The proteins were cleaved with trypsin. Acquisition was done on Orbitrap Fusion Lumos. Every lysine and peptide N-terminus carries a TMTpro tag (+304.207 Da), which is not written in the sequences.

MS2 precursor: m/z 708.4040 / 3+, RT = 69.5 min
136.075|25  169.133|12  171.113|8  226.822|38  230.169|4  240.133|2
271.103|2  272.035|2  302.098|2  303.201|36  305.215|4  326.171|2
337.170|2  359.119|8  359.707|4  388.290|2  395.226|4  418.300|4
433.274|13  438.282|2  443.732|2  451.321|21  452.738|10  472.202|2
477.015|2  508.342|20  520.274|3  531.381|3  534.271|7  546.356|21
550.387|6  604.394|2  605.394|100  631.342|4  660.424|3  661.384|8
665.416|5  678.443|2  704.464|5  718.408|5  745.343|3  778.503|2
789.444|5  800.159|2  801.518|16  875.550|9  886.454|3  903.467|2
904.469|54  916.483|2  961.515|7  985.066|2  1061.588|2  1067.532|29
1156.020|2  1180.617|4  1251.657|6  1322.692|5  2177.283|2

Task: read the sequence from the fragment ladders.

With a charge of 3+, the precursor at m/z 708.4040 amounts to 2122.190 Da as a neutral molecule.

The y-ion series, read from the C-terminus, with a start of 19.018 (water plus a proton):
y1 451.321: +432.303 = K(+304.21)
y2 508.342: +57.021 = G
y3 605.394: +97.052 = P
y4 704.464: +99.070 = V
y5 801.518: +97.054 = P
MH+ - last y ion: 1321.68 = an unassigned stretch

b ions read from the N-terminal end; the starting point is a proton (1.007):
b1 433.274: +432.267 = Q with the terminal +304.21
b2 546.356: +113.082 = L/I
b3 661.384: +115.028 = perhaps D
b4 718.408: +57.024 = G
b5 789.444: +71.036 = A
b6 904.469: +115.025 = D
b7 1067.532: +163.063 = Y
b8 1180.617: +113.085 = L/I
b9 1251.657: +71.040 = A
b10 1322.692: +71.035 = A

Result: QL[115.028 Da]GADYLAAPVPGK, incomplete where a mass is shown. L stands for leucine or isoleucine, which have the same mass.

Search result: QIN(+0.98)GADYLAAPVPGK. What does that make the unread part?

Gap 115.028 -> N(+0.98) (115.027)
Its calculated mass is 2122.192 Da, and the precursor gives 2122.190.

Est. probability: 99%
Ion assignments: 136.075 [imm. Y] | 240.133 [internal AAP] | 303.201 [y3^2] | 305.215 [intact tag] | 359.119 [internal N(+0.98)GAD] | 433.274 [b1] | 451.321 [y1] | 508.342 [y2] | 546.356 [b2] | 605.394 [y3] | 661.384 [b3] | 704.464 [y4] | 718.408 [b4] | 789.444 [b5] | 801.518 [y5] | 886.454 [b6-18] | 904.469 [b6] | 1067.532 [b7] | 1180.617 [b8] | 1251.657 [b9] | 1322.692 [b10]